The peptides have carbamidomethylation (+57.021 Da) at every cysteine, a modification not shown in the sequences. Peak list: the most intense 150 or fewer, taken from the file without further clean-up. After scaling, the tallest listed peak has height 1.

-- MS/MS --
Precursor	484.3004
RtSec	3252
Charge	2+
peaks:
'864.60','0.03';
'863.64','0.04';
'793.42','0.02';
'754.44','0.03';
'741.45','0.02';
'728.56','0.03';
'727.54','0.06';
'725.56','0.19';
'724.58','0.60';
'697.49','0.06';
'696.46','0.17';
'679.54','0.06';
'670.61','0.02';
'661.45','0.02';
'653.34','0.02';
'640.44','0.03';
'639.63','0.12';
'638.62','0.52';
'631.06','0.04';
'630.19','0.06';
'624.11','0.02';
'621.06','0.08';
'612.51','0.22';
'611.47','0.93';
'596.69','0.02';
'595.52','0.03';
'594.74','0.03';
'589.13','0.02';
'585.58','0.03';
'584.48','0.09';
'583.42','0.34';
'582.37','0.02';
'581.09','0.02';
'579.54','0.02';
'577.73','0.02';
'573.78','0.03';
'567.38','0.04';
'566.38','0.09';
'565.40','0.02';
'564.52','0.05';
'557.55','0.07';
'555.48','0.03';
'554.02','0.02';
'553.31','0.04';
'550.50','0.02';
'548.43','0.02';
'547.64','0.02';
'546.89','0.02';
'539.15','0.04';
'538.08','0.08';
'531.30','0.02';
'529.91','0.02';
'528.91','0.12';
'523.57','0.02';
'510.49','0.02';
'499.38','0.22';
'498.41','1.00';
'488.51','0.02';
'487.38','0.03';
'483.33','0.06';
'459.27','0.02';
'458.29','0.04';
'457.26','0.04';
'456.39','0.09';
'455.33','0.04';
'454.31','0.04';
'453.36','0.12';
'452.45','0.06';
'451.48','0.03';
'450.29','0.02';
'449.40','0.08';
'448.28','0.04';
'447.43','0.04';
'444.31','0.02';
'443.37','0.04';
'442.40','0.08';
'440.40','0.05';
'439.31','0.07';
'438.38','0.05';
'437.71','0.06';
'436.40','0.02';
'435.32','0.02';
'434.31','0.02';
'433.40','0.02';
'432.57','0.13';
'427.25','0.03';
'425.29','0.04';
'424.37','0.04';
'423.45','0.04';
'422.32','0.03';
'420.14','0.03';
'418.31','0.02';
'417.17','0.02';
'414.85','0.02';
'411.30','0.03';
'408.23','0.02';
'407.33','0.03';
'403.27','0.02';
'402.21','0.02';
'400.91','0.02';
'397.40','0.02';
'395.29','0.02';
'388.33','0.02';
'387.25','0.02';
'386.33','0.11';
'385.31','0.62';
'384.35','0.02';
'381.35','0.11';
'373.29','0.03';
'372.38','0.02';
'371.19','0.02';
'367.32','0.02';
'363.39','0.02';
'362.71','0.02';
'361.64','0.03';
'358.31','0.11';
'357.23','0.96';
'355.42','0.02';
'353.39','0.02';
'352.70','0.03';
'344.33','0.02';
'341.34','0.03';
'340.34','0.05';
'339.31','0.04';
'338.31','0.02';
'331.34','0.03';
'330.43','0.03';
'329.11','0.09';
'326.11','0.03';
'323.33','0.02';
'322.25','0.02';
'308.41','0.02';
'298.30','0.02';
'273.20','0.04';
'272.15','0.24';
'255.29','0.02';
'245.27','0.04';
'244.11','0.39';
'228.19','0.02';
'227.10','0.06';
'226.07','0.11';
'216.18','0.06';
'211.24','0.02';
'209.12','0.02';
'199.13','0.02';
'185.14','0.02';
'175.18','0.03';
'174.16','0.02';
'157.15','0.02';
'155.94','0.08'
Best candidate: NELLLLPR
Match probability: 99%
Other contenders: none found
Chemical formula: C44H78N12O12
Calculated mass: 966.5862 Da
Precursor error: +0.0 ppm
Explained intensity: 59%
Taxon: Trypanosoma cruzi
Neutral mass: 966.586 Da
Peak labels:
* 175.18 = y1
* 272.15 = y2
* 385.31 = y3
* 498.41 = y4
* 611.47 = y5
* 724.58 = y6
* 244.11 = b2
* 357.23 = b3
* 583.42 = b5
* 696.46 = b6
* 226.07 = b2-H2O
* 339.31 = b3-H2O
* 453.36 = b4-NH3
* 566.38 = b5-NH3
* 216.18 = a2
* 329.11 = a3
* 358.31 = b3 isotope
* 386.33 = y3 isotope
* 454.31 = b4-NH3 isotope
* 499.38 = y4 isotope
* 584.48 = b5 isotope
* 612.51 = y5 isotope
* 697.49 = b6 isotope
* 725.56 = y6 isotope

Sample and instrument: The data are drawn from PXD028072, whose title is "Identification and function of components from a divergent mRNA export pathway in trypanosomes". Biological source: Trypanosoma cruzi Dm28c. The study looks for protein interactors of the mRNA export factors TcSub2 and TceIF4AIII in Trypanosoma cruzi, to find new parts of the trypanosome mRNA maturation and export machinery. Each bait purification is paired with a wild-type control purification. Conditions of this sample: strain: Dm28c; genotype: wild type. The peptides result from digestion with trypsin. Measurements were performed with LTQ Orbitrap XL ETD as the instrument. MS2 resolution: low (0.5 m/z tolerance).